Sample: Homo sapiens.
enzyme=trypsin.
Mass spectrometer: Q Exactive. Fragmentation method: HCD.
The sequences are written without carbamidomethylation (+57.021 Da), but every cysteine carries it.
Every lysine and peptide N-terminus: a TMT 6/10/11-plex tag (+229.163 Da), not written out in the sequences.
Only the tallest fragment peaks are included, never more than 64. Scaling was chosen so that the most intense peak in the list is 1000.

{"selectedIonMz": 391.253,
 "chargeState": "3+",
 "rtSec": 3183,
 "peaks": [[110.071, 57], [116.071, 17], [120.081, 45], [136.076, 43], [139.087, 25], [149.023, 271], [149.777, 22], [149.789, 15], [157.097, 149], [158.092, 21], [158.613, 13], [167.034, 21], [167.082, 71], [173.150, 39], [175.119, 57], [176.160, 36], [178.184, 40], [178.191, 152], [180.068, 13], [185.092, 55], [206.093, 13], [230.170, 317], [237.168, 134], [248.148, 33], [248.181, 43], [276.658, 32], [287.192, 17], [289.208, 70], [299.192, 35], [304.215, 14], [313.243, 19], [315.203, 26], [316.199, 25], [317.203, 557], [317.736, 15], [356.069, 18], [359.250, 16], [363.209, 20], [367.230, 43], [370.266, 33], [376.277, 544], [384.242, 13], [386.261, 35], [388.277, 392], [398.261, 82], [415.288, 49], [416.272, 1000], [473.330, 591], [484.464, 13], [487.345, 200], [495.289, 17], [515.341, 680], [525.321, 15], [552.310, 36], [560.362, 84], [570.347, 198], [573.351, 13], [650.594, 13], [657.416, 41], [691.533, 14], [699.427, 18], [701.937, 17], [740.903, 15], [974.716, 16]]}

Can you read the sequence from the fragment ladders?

The neutral mass of the precursor (m/z 391.253, 3+) is 1170.737 Da.

y ladder, starting at 19.018 for water plus a proton, read from the C-terminus:
y1 376.277: +357.259 = K(+229.16)
y2 473.330: +97.053 = P
y3 560.362: +87.032 = S
y4 657.416: +97.054 = P
Intact peptide (MH+) less the final y ion: 514.33 = maybe V + W, after taking off the terminal +229.16; order not shown

b series, read from the N-terminus, starting from a proton (1.007):
b1 317.203: +316.196 = S with the terminal +229.16
b2 416.272: +99.069 = V
b3 515.341: +99.069 = V
b5 699.427: +184.086 = maybe P + S; order not shown
Last b -> MH+ - H2O (whole peptide): 454.31 = maybe K(+229.16) + P; order not shown

For the matched peptide, SVVPSPK, the calculated mass is 1170.738 Da.

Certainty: confident
Matched peaks: b2 (416.272); b3 (515.341); y2 (473.330); b1 (317.203); y1 (376.277); a2 (388.277); whole tag (230.170); a3 (487.345); int(PS-28) (157.097); y2^2 (237.168); y3 (560.362); b2-18 (398.261); int(PS-18) (167.082); a1 (289.208); int(PS) (185.092); y4 (657.416); b5 (699.427); y1-17 (359.250)